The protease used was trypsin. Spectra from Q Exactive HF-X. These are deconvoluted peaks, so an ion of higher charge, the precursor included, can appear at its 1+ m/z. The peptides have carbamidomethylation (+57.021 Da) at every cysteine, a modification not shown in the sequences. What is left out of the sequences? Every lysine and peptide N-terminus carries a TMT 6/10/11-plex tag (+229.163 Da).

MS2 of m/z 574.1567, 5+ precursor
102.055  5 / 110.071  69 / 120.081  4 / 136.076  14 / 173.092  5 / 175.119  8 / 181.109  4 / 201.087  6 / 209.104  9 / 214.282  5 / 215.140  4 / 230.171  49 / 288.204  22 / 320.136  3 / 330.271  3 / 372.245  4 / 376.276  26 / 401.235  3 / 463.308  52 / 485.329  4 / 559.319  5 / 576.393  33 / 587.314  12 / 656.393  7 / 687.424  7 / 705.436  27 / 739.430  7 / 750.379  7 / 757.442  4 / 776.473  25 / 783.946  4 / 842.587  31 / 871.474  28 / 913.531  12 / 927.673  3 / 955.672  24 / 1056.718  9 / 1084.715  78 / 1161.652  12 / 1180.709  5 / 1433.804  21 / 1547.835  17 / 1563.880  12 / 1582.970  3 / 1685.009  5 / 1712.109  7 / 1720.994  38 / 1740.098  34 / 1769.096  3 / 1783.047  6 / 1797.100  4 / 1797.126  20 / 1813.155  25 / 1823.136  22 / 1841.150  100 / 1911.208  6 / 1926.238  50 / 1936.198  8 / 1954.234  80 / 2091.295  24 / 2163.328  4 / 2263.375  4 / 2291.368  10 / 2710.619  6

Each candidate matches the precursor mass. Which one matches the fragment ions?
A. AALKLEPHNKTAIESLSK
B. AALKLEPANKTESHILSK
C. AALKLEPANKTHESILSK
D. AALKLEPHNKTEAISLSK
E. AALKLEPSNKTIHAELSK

AALKLEPSNKTIHAELSK, listed as E.

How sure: 99%
Peak identities:
y1: 376.276
y2: 463.308
y3: 576.393
y4: 705.436
y5: 776.473
y6: 913.531
y12: 1783.047
b2: 372.245
b3: 485.329
b4: 842.587
b5: 955.672
b6: 1084.715
b10: 1740.098
b11: 1841.150
b12: 1954.234
b13: 2091.295
b15: 2291.368
y4-H2O: 687.424
b11-H2O: 1823.136
a5: 927.673
a6: 1056.718
a10: 1712.109
a11: 1813.155
a12: 1926.238
a15: 2263.375
int. AE-CO: 173.092
int. HA-CO: 181.109
int. AE: 201.087
int. HA: 209.104
int. TI: 215.140
int. PSNK: 656.393
int. PSNKT: 757.442
E immonium: 102.055
H immonium: 110.071
whole tag: 230.171